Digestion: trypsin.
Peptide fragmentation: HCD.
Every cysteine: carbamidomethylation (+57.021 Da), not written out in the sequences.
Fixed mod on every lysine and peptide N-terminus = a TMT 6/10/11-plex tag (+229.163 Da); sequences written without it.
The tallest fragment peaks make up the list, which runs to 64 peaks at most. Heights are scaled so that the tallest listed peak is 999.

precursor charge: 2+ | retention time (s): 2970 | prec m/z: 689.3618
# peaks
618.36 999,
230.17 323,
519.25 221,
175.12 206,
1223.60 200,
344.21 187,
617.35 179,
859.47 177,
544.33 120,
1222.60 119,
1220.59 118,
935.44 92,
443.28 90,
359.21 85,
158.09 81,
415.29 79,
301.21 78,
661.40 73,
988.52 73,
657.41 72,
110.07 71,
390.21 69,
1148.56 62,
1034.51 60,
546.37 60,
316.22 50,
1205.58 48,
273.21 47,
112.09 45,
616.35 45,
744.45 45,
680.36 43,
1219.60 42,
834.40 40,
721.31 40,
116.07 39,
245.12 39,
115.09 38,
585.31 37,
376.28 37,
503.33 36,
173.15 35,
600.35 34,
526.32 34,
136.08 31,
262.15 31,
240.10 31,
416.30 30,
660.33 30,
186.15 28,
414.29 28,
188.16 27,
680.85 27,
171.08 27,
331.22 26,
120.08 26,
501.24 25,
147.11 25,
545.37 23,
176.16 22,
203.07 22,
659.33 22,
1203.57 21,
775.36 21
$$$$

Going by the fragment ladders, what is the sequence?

The precursor ion (m/z 689.3618, charge 2+) has a neutral mass of 1376.709 Da.

The y series is read from the C-terminus and starts from water plus a proton (19.018):
y1 175.12: +156.10 = R
y2 262.15: +87.03 = S
y3 390.21: +128.06 = Q
y4 519.25: +129.04 = E
y6 721.31: +202.06 = possibly A + M, or D + S
y7 834.40: +113.09 = L/I
y8 935.44: +101.04 = T
y9 1034.51: +99.07 = V
Mass difference, last y ion to MH+: 343.21 = N with the terminal +229.16

b series read N-terminus first; origin at a proton (1.007):
b1 344.21: +343.20 = N with the terminal +229.16
b2 443.28: +99.07 = V
b3 544.33: +101.05 = T
b4 657.41: +113.08 = L/I
b5 744.45: +87.04 = S
b6 859.47: +115.02 = D
b7 988.52: +129.05 = E
MH+ less water exceeds the last b ion by 371.19, corresponding to an unread stretch

The match is the peptide NVTLSDEQSR. Its calculated mass is 1376.710 Da. Telling L from I takes more than these masses.

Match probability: 99%
Marked peaks: R-NH3 immonium at 112.09; y1-NH3 at 158.09; y1 at 175.12; whole tag at 230.17; y2-NH3 at 245.12; y2 at 262.15; a1 at 316.22; b1 at 344.21; y3 at 390.21; a2 at 415.29; b2 at 443.28; y4-H2O at 501.24; y4 at 519.25; b3-H2O at 526.32; b3 at 544.33; b4 at 657.41; prec-H2O 2+ at 680.36; prec-NH3 2+ at 680.85; y6 at 721.31; b5 at 744.45; y7 at 834.40; b6 at 859.47; y8 at 935.44; b7 at 988.52; y9 at 1034.51